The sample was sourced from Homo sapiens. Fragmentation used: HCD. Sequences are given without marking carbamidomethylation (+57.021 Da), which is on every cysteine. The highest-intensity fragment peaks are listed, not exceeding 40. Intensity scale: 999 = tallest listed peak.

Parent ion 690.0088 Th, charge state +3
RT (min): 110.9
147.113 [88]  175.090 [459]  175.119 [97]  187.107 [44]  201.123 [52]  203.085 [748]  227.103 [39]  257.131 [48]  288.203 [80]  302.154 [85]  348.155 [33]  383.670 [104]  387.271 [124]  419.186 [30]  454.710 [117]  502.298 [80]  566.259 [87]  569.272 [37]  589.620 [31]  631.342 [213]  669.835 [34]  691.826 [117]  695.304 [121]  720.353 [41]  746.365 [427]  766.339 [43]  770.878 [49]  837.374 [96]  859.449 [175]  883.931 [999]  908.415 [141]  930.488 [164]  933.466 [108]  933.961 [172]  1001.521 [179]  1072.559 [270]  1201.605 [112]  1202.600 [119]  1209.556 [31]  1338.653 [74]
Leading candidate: AMVPETTHEAAAIDEDVLR
Posterior probability: 99%
Modifications: none
Precursor mass error: +5.0 ppm
Share of listed intensity explained: 84%
Backbone bonds with an ion: 16 of 18
From protein: RING-type E3 ubiquitin-protein ligase PPIL2 (PPIL2, Q13356)
Organism: Homo sapiens
Precursor neutral mass: 2067.005 Da
Peak assignments:
147.113 [88](unknown)  175.090 [459](a2)  175.119 [97](y1)  187.107 [44](unknown)  201.123 [52](unknown)  203.085 [748](b2)  227.103 [39](internal PE)  257.131 [48](unknown)  288.203 [80](y2)  302.154 [85](b3)  348.155 [33](unknown)  383.670 [104](unknown)  387.271 [124](y3)  419.186 [30](unknown)  454.710 [117](unknown)  502.298 [80](y4)  566.259 [87](internal PETTH)  569.272 [37](unknown)  589.620 [31](y16 3+)  631.342 [213](y5)  669.835 [34](y12 2+)  691.826 [117](unknown)  695.304 [121](internal PETTHE)  720.353 [41](y13 2+)  746.365 [427](y6)  766.339 [43](unknown)  770.878 [49](y14 2+)  837.374 [96](unknown)  859.449 [175](y7)  883.931 [999](y16 2+)  908.415 [141](unknown)  930.488 [164](y8)  933.466 [108](y17 2+)  933.961 [172](y17 2+ 13C)  1001.521 [179](y9)  1072.559 [270](y10)  1201.605 [112](y11)  1202.600 [119](y11 13C)  1209.556 [31](b12)  1338.653 [74](y12)